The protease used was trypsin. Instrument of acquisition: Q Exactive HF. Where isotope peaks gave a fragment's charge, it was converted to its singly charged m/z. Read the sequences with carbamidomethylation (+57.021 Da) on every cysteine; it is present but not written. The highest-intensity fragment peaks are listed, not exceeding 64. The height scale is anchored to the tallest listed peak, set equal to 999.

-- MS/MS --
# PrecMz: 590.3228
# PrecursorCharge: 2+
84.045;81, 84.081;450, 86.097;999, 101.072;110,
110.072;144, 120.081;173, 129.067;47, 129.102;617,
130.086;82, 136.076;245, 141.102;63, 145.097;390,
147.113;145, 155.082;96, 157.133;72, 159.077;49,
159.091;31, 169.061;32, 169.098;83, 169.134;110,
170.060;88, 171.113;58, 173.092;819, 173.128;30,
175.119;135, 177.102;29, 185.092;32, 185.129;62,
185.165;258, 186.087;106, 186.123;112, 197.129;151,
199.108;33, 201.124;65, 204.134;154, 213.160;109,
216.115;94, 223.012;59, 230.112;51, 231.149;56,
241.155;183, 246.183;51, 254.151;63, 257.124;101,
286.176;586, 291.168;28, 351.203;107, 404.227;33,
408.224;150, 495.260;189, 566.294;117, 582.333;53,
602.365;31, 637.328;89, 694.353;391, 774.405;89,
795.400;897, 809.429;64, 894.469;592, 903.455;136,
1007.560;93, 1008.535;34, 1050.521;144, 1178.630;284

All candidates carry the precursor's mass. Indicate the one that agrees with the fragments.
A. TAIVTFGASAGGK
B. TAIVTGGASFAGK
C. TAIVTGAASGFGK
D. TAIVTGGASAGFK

C - TAIVTGAASGFGK. Matched b and y ions: 8 for A, 9 for B, 13 for C and 9 for D.

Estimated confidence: very high
Explained peaks: {"K-NH3 immonium": 84.081, "L/I immonium": 86.097, "internal GA-CO": 101.072, "F immonium": 120.081, "internal GA": 129.067, "y1-H2O": 129.102, "y1-NH3": 130.086, "a2": 145.097, "y1": 147.113, "b2-H2O": 155.082, "internal AI-CO": 157.133, "internal TG": 159.077, "b2": 173.092, "internal VT-CO": 173.128, "internal AI": 185.129, "internal IV-CO": 185.165, "y2-H2O": 186.123, "internal VT": 201.124, "y2": 204.134, "internal IV": 213.160, "internal TGA": 230.112, "b3": 286.176, "y3": 351.203, "y4": 408.224, "y5": 495.260, "y6": 566.294, "y7": 637.328, "y8": 694.353, "y9": 795.400, "y10": 894.469, "y11": 1007.560}